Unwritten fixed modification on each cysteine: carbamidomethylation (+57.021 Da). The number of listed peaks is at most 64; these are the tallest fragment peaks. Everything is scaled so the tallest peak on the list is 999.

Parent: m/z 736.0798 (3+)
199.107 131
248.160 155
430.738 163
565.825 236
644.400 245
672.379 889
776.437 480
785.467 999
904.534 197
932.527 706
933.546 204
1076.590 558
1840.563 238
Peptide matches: {"RPIASFIFSGPTGVGKTELTK": "90%"}
PTMs: none | Error: +0.8 ppm | Share of listed intensity explained: 84% | Bonds covered: 6 of 20 | Precursor neutral mass: 2205.218 Da | Residues whose order the peaks leave open: R1-F6, S9-G10, P11-V14, G15-L19, T20-K21
Peak identities:
248.160 → y2
776.437 → y7
565.825 → y11(2+)
672.379 → b6
785.467 → b7
932.527 → b8
1076.590 → b10
904.534 → a8
199.107 → internal PT

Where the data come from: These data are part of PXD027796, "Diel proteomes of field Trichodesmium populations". Recorded for this sample: organism: Trichodesmium; material: colonies of mixed morphology; setting: open ocean surface, subtropical Atlantic; extract: SDS protein extract, tryptic digest. Protein cleavage by trypsin. The instrument was Q Exactive HF.